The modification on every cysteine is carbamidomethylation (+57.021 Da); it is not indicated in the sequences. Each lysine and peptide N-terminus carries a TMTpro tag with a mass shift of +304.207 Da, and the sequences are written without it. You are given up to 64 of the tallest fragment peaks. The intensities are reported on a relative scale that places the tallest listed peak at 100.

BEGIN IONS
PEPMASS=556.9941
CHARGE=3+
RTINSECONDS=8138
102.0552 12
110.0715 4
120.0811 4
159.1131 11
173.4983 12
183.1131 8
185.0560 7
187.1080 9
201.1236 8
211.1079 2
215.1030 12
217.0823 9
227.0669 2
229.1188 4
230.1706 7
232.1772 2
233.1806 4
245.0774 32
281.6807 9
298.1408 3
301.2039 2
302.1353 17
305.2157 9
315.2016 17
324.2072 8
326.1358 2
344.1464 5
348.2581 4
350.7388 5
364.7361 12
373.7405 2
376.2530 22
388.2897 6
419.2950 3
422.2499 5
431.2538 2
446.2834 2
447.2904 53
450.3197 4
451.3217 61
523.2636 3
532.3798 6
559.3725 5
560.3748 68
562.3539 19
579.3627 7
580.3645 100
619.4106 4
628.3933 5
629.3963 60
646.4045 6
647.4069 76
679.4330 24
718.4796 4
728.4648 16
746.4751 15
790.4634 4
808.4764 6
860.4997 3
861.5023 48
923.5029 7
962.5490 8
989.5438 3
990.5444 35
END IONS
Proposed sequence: AALSVDEVEK
Match probability: 0.99
Precursor mass error: +0.8 ppm | Share of listed intensity explained: 85% | Bond coverage: 9 of 9 | Taxon: Mus musculus | Neutral mass: 1667.960 Da | Residues the ladder does not order: none
Fragment assignments: 102.0552 (E immonium), 159.1131 (SV-CO internal), 183.1131 (LS-H2O internal), 187.1080 (SV internal), 201.1236 (LS internal), 211.1079 (EV-H2O internal), 215.1030 (VD internal), 217.0823 (DE-CO internal), 227.0669 (DE-H2O internal), 229.1188 (EV internal), 245.0774 (DE internal), 281.6807 (y2-H2O^2), 302.1353 (SVD internal), 305.2157 (whole tag), 326.1358 (VDE-H2O internal), 344.1464 (VDE internal), 348.2581 (a1), 376.2530 (b1), 419.2950 (a2), 447.2904 (b2), 451.3217 (y1), 532.3798 (a3), 560.3748 (b3), 562.3539 (y2-H2O), 580.3645 (y2), 619.4106 (a4), 629.3963 (b4-H2O), 647.4069 (b4), 679.4330 (y3), 718.4796 (a5), 728.4648 (b5-H2O), 746.4751 (b5), 790.4634 (y4-H2O), 808.4764 (y4), 861.5023 (b6), 923.5029 (y5), 962.5490 (a7), 990.5444 (b7)

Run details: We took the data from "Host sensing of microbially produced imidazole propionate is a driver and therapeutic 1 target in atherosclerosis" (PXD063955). Source organism: Mus musculus. The digest was prepared with trypsin. Measured on Orbitrap Fusion (HCD).